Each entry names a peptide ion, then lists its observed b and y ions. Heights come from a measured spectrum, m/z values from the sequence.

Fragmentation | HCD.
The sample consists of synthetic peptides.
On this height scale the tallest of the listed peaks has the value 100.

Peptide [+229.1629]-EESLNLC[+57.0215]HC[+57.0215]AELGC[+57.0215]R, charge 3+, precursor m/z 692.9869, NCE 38
(175.119 : 31) y1
(253.131 : 1) y4^2
(335.150 : 7) y2
(359.213 : 17) b1
(392.171 : 25) y3
(433.186 : 1) y7^2
(488.255 : 28) b2
(501.716 : 26) y8^2
(505.255 : 42) y4
(575.287 : 62) b3
(581.731 : 6) y9^2
(606.798 : 9) b8^2
(634.298 : 19) y5
(638.273 : 1) y10^2
(686.813 : 8) b9^2
(688.371 : 50) b4
(695.295 : 1) y11^2
(705.335 : 54) y6
(722.332 : 5) b10^2
(786.853 : 8) b11^2
(802.414 : 100) b5
(865.365 : 71) y7
(915.498 : 30) b6
(1002.424 : 32) y8
(1075.529 : 17) b7
(1162.455 : 14) y9
(1275.539 : 2) y10
(1389.582 : 2) y11

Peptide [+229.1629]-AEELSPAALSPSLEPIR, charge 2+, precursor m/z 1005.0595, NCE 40
(175.119 : 45) y1
(288.203 : 2) y2
(301.207 : 44) b1
(385.256 : 74) y3
(430.250 : 64) b2
(514.298 : 3) y4
(559.292 : 100) b3
(627.382 : 4) y5
(672.377 : 35) b4
(714.414 : 2) y6
(759.409 : 34) b5
(811.467 : 13) y7
(856.461 : 2) b6
(898.499 : 7) y8
(927.498 : 11) b7
(998.536 : 12) b8
(1011.583 : 5) y9
(1082.620 : 5) y10
(1111.620 : 5) b9
(1153.658 : 3) y11
(1198.652 : 3) b10
(1250.710 : 17) y12
(1337.742 : 8) y13
(1450.826 : 5) y14
(1579.869 : 2) y15

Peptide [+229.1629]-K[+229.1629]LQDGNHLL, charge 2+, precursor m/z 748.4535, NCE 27
(382.245 : 7) y3
(472.302 : 13) b4^2
(500.813 : 1) b5^2
(553.309 : 14) y5
(557.835 : 6) b6^2
(587.428 : 3) b1
(626.364 : 93) b7^2
(668.336 : 2) y6
(682.906 : 100) b8^2
(700.512 : 2) b2
(828.571 : 2) b3
(909.479 : 2) y8
(943.598 : 16) b4
(1114.662 : 6) b6

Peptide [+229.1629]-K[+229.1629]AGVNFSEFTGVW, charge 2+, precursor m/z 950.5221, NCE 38
(205.097 : 15) y1
(304.166 : 4) y2
(538.337 : 25) b6^2
(581.853 : 43) b7^2
(587.428 : 13) b1
(646.374 : 100) b8^2
(658.465 : 5) b2
(715.487 : 5) b3
(719.908 : 28) b9^2
(770.432 : 12) b10^2
(798.943 : 12) b11^2
(814.555 : 6) b4
(848.477 : 1) b12^2
(928.598 : 10) b5
(1075.666 : 5) b6
(1162.698 : 5) b7
(1291.741 : 8) b8
(1438.809 : 2) b9

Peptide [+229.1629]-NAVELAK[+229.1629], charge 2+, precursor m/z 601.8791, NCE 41
(344.213 : 55) b1
(376.276 : 96) y1
(415.250 : 70) b2
(447.313 : 61) y2
(514.319 : 46) b3
(560.397 : 22) y3
(643.361 : 100) b4
(689.440 : 30) y4
(788.508 : 19) y5
(859.545 : 19) y6

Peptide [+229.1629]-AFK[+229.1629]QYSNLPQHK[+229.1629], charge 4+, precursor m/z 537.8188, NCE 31
(257.171 : 18) y2^2
(369.727 : 29) y4^2
(376.276 : 20) y1
(403.270 : 100) b3^2
(426.269 : 2) y5^2
(467.300 : 13) b4^2
(513.335 : 31) y2
(548.831 : 7) b5^2
(592.347 : 11) b6^2
(641.393 : 9) y3
(649.369 : 76) b7^2
(705.911 : 53) b8^2
(738.446 : 20) y4
(818.467 : 11) b10^2

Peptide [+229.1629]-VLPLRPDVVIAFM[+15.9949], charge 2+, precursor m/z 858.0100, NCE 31
(166.053 : 25) y1
(313.122 : 31) y2
(329.239 : 42) b1
(384.159 : 12) y3
(442.323 : 28) b2
(497.243 : 4) y4
(510.824 : 39) b7^2
(560.358 : 14) b8^2
(609.892 : 24) b9^2
(666.434 : 52) b10^2
(701.953 : 100) b11^2
(775.487 : 73) b12^2
(808.561 : 5) b5
(1020.640 : 7) b7
(1119.709 : 5) b8
(1218.777 : 12) b9
(1273.697 : 16) y11
(1331.861 : 15) b10
(1386.781 : 11) y12
(1402.898 : 15) b11
(1549.967 : 4) b12

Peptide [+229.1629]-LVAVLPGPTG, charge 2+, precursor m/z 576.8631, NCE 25
(274.140 : 19) y3
(331.161 : 4) y4
(343.254 : 1) b1
(428.214 : 91) y5
(442.323 : 2) b2
(513.360 : 4) b3
(541.298 : 4) y6
(612.428 : 27) b4
(725.512 : 100) b5
(879.586 : 11) b7

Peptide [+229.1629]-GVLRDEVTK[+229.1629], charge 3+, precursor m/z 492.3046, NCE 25
(328.226 : 29) b4^2
(376.276 : 29) y1
(385.740 : 71) b5^2
(450.261 : 86) b6^2
(477.323 : 100) y2
(499.344 : 14) b3
(576.392 : 71) y3
(705.434 : 43) y4
(820.461 : 29) y5

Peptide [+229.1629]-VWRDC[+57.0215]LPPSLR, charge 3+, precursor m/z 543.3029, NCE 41
(175.119 : 86) y1
(236.648 : 3) y4^2
(285.174 : 13) y5^2
(288.203 : 7) y2
(329.239 : 24) b1
(336.213 : 8) b3^2
(375.235 : 5) y3
(393.727 : 36) b4^2
(472.288 : 45) y4
(473.742 : 47) b5^2
(515.318 : 23) b2
(530.284 : 45) b6^2
(557.295 : 2) y9^2
(569.341 : 100) y5
(578.810 : 27) b7^2
(627.337 : 10) b8^2
(650.335 : 7) y10^2
(670.853 : 16) b9^2
(682.425 : 12) y6
(727.395 : 9) b10^2
(786.446 : 9) b4
(842.455 : 19) y7
(946.477 : 4) b5
(957.482 : 13) y8
(1059.561 : 7) b6

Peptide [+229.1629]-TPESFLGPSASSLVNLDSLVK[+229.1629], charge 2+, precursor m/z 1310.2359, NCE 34
(331.218 : 69) b1
(376.276 : 92) y1
(475.344 : 31) y2
(557.313 : 32) b3
(588.428 : 15) y3
(644.345 : 25) b4
(675.460 : 100) y4
(790.487 : 24) y5
(791.414 : 55) b5
(829.980 : 2) y14^2
(858.491 : 4) y15^2
(903.571 : 17) y6
(904.498 : 75) b6
(961.519 : 48) b7
(1017.614 : 32) y7
(1058.572 : 2) b8
(1116.683 : 17) y8
(1145.131 : 22) y20^2
(1145.604 : 27) b9
(1216.641 : 14) b10
(1229.767 : 7) y9
(1303.673 : 7) b11
(1316.799 : 13) y10
(1390.705 : 7) b12
(1403.831 : 17) y11
(1474.868 : 7) y12
(1503.789 : 8) b13
(1602.858 : 8) b14
(1658.953 : 14) y14
(1715.974 : 23) y15
(1829.985 : 4) b16
(1945.012 : 5) b17

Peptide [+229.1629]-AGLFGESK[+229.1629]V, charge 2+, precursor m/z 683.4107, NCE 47
(301.207 : 54) b1
(358.229 : 100) b2
(471.313 : 52) b3
(475.344 : 12) y2
(562.376 : 17) y3
(618.381 : 14) b4
(675.403 : 11) b5
(691.419 : 4) y4
(748.440 : 11) y5
(804.445 : 11) b6
(891.477 : 4) b7
(895.509 : 7) y6
(1008.593 : 1) y7
(1065.614 : 3) y8

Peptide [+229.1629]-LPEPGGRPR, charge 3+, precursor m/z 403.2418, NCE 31
(175.119 : 4) y1
(271.662 : 1) y5^2
(272.172 : 4) y2
(320.188 : 100) y6^2
(343.254 : 33) b1
(433.236 : 17) y8^2
(440.307 : 2) b2
(468.777 : 1) b7^2
(485.294 : 1) y4
(517.303 : 6) b8^2
(542.316 : 4) y5
(569.350 : 38) b3
(639.369 : 8) y6
(865.464 : 2) y8

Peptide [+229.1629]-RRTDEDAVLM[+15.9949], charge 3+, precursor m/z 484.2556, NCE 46
(166.053 : 43) y1
(271.690 : 4) b2^2
(279.137 : 5) y2
(322.214 : 2) b3^2
(379.727 : 34) b4^2
(386.271 : 3) b1
(444.248 : 16) b5^2
(501.762 : 100) b6^2
(537.281 : 9) b7^2
(758.447 : 1) b4
(887.490 : 1) b5
(1002.517 : 2) b6